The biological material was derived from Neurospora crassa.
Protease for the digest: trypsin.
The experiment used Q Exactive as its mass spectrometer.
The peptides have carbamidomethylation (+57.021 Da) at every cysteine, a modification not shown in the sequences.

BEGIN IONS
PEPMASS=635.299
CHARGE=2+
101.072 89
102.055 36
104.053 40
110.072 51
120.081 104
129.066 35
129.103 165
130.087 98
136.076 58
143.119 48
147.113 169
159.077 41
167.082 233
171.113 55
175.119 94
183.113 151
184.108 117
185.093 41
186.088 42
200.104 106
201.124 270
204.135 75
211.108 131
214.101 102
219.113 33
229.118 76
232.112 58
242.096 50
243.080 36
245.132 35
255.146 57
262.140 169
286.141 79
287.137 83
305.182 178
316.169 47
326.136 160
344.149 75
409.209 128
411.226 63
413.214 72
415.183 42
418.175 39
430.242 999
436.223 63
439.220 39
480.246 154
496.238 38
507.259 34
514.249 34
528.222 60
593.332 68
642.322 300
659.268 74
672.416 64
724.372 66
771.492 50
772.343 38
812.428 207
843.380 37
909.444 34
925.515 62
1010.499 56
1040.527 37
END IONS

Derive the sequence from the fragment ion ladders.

Precursor neutral mass is 1268.583 Da (m/z 635.299, charge state 2+).

Here is the y series, read from the C-terminus and starting from water plus a proton (19.018):
y1 147.113: +128.095 = K
y2 262.140: +115.027 = D
y3 409.209: +147.069 = F
y4 480.246: +71.037 = A
y5 593.332: +113.086 = L/I
y6 724.372: +131.040 = M
y8 909.444: +185.072 = a mass that would fit A + N, or G + Q
y9 1010.499: +101.055 = T
From the last y ion to the intact peptide (MH+): 259.09 = a mass that would fit C(+57.02) + V, or M + Q

What the steps support is [gap 259.09]T[gap 185.072]MLAFDK; they leave the rest open. I and L are not distinguished.

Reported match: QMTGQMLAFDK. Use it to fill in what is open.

259.09 = QM (calculated 259.099)
185.072 = GQ (calculated 185.080)
Calculated mass 1268.589 Da; observed 1268.583 Da.

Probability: 99%
Assigned peaks:
* 262.14 = y2
* 147.11 = y1
* 129.10 = y1-H2O
* 480.25 = y4
* 409.21 = y3
* 120.08 = imm(F)
* 130.09 = y1-NH3
* 101.07 = a1
* 287.14 = int. TGQ
* 659.27 = b6-H2O
* 593.33 = y5
* 724.37 = y6
* 528.22 = b5-H2O
* 232.11 = a2
* 1010.50 = y9
* 242.10 = b2-H2O
* 316.17 = int. MLA
* 104.05 = imm(M)
* 418.18 = b4
* 772.34 = b7-H2O
* 843.38 = b8-H2O
* 243.08 = b2-NH3
* 909.44 = y8